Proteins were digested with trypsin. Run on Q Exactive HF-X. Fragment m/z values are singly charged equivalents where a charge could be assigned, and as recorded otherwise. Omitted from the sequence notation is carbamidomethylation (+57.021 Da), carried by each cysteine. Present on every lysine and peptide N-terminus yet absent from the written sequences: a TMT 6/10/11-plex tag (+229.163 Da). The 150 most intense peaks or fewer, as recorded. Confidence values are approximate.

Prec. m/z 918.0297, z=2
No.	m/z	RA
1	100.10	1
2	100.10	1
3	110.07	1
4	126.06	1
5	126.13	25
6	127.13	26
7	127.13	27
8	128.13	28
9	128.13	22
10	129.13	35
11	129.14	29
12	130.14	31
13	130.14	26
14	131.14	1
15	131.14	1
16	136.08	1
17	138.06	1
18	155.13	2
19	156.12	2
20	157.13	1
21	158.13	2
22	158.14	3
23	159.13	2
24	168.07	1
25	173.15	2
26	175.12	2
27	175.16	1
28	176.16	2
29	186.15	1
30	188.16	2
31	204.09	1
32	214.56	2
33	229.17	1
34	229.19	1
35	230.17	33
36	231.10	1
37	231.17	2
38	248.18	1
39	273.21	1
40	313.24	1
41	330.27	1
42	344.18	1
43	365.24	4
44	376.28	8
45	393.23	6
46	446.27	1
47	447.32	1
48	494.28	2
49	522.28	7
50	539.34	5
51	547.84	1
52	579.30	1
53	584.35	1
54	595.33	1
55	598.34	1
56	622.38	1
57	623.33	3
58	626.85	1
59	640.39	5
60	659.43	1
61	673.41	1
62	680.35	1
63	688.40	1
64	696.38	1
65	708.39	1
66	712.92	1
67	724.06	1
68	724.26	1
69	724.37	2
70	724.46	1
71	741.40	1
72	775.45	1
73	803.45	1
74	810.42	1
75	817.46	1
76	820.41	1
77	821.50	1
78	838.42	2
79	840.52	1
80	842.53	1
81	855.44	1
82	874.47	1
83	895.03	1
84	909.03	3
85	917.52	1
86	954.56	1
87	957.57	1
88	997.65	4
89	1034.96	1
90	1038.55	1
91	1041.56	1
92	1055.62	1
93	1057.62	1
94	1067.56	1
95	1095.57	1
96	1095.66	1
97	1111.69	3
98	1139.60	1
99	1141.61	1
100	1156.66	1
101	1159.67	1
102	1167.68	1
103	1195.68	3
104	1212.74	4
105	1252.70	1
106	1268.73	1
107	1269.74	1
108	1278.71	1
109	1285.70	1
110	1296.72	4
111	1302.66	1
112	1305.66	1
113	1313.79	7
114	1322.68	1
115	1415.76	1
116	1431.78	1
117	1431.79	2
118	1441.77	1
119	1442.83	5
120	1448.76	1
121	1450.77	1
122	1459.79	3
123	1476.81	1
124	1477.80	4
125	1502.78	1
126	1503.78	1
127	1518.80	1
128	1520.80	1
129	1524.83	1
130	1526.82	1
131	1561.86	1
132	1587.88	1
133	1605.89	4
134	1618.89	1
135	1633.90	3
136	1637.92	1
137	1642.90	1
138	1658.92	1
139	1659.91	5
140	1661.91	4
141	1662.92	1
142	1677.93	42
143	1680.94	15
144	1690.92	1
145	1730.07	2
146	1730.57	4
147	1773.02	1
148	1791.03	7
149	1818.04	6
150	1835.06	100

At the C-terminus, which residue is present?
K (lysine).

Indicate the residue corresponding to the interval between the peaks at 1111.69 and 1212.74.
A difference of 101.05 is observed; it matches threonine (T), residue mass 101.05.

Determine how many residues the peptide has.
9 amino acid residues.

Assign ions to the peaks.
1835.06: parent; 129.13: tag reporter; 230.17: whole tag; 130.14: tag reporter; 129.14: tag reporter; 128.13: tag reporter; 127.13: tag reporter; 127.13: tag reporter; 130.14: tag reporter; 126.13: tag reporter; 128.13: tag reporter; 376.28: y1; 522.28: b2; 1313.79: y7; 393.23: b1; 1442.83: y8; 539.34: y2; 640.39: y3; 997.65: y4; 365.24: a1; 1296.72: b7; 1212.74: y6; 909.03: parent-H2O(2+); 1459.79: b8; 1111.69: y5; 1195.68: b6; 623.33: b3; 494.28: a2; 1431.79: a8; 838.42: b5; 231.17: whole tag+i; 724.37: b4; 1167.68: a6; 1268.73: a7; 598.34: b6(2+); 131.14: tag reporter; 136.08: immonium Y; 1278.71: b7-H2O; 595.33: a3; 696.38: a4; 810.42: a5; 547.84: y5-NH3(2+); 622.38: y3-H2O; 131.14: tag reporter; 820.41: b5-H2O; 1441.77: b8-H2O; 712.92: y8-H2O(2+)

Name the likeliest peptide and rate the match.
YETTNKTYK
How sure: high

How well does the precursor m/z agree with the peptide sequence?
Compared with the calculated m/z (918.0295), the error amounts to +0.2 ppm.

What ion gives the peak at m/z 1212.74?
m/z 1212.74, ion y6, the last 6 residues (TNKTYK), charge 1+.